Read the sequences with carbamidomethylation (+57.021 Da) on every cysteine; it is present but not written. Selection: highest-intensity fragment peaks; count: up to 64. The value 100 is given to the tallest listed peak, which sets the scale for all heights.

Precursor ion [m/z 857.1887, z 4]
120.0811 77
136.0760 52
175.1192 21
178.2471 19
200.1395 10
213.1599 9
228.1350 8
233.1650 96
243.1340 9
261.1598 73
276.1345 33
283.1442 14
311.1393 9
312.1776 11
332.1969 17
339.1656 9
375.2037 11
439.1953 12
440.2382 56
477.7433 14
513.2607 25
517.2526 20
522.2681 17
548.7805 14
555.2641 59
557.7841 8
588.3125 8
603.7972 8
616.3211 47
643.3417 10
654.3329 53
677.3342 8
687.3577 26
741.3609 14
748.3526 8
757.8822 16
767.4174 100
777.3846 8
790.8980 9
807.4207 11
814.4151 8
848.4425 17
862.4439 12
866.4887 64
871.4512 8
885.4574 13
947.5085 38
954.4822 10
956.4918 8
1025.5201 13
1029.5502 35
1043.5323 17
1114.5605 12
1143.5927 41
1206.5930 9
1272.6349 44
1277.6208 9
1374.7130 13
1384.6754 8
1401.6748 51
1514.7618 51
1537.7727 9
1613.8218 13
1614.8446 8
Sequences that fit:
1) FLAPGPHQVPTASAYFQVLEENYVLVDQHR (confidence 0.99)
Modifications: none
Theoretical neutral mass: 3424.7204 Da
Explained intensity: 80%
Cleavages seen: 20 of 29
Peak annotations:
120.0811: imm. F
136.0760: imm. Y
175.1192: y1
200.1395: QV-CO internal
213.1599: VL internal
228.1350: QV internal
233.1650: a2
243.1340: LE internal
261.1598: b2
276.1345: FQ internal
283.1442: YF-CO internal
311.1393: YF internal
312.1776: y2
332.1969: b3
375.2037: y6-H2O^2
439.1953: YFQ internal
440.2382: y3
517.2526: PGPHQ internal
555.2641: y4
616.3211: PGPHQV internal
643.3417: b13-H2O^2
654.3329: y5
757.8822: y12^2
767.4174: y6
807.4207: y13^2
848.4425: b8
862.4439: y14-H2O^2
866.4887: y7
871.4512: y14^2
947.5085: b9
956.4918: b18^2
1029.5502: y8
1143.5927: y9
1272.6349: y10
1374.7130: b14
1401.6748: y11
1514.7618: y12
1537.7727: b15
1613.8218: y13

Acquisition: Source organism: Moorella thermoacetica ATCC 39073. The sample was digested using trypsin. Instrument = Orbitrap Fusion Lumos; fragmentation = HCD.